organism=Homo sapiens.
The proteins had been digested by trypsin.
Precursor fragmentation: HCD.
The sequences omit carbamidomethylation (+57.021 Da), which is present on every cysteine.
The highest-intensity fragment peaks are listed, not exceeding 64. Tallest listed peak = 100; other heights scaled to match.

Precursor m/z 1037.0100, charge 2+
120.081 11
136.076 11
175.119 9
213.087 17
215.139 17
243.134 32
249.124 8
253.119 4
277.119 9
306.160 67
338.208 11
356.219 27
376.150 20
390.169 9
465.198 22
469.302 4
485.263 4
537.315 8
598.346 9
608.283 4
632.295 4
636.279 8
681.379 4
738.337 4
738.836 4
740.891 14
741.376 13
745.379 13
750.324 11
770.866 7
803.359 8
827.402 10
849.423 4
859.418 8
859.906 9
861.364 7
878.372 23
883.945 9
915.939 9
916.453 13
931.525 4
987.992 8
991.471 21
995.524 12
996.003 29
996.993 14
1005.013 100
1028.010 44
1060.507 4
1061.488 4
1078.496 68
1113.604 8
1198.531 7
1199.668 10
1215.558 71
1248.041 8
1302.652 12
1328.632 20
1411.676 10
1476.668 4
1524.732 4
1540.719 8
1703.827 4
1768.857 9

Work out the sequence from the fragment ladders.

From precursor m/z 1037.0100 and charge 2+, the neutral mass comes to 2072.005 Da.

For the y series, read from the C-terminus and start from water plus a proton (19.018):
y1 175.119: +156.101 = R
y2 306.160: +131.041 = M
y(n) 636.279: +330.119 = a stretch of undetermined residues
y(n) 750.324: +114.045 = N
y(n) 878.372: +128.048 = Q
y(n) 991.471: +113.099 = L/I
y(n) 1078.496: +87.025 = S
y(n) 1215.558: +137.062 = H
y(n) 1328.632: +113.074 = L/I
From the last y ion to the whole peptide (MH+): 744.38 = a stretch of undetermined residues

Series: b; read from: N-terminus; start: a proton (1.007):
b2 243.134: +242.127 = a gap that could be E + L/I, or K + N
b3 356.219: +113.085 = L/I
b4 469.302: +113.083 = L/I
b5 598.346: +129.044 = E
b6 745.379: +147.033 = M(+15.99)
b8 995.524: +250.145 = a gap that could be H + L/I

Result: <242.127>LLEM[Oxidation]LHSLQN<330.119>MR, incomplete where a mass is shown. I and L are not distinguished.

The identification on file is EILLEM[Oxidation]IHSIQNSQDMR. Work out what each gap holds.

Gap 242.127 -> EI (242.127)
Gap 330.119 -> SQD (330.118)
Whole peptide: calculated 2072.003 Da, measured 2072.005.

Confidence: 99%
Annotated peaks:
175.119: y1
215.139: a2
243.134: b2
306.160: y2
338.208: b3-H2O
356.219: b3
390.169: LEM[Oxidation] internal
469.302: b4
598.346: b5
608.283: y10(2+)
636.279: y5
681.379: b6-CH4SO
738.337: y12(2+)
738.836: y12(2+)+i
745.379: b6
750.324: y6
861.364: y7-NH3
878.372: y7
883.945: y15-CH4SO(2+)
915.939: y15(2+)
931.525: b8-CH4SO
991.471: y8
995.524: b8
1005.013: precursor-CH4SO(2+)
1028.010: precursor-H2O(2+)
1078.496: y9
1198.531: y10-NH3
1215.558: y10
1328.632: y11
1411.676: y12-CH4SO
1540.719: y13-CH4SO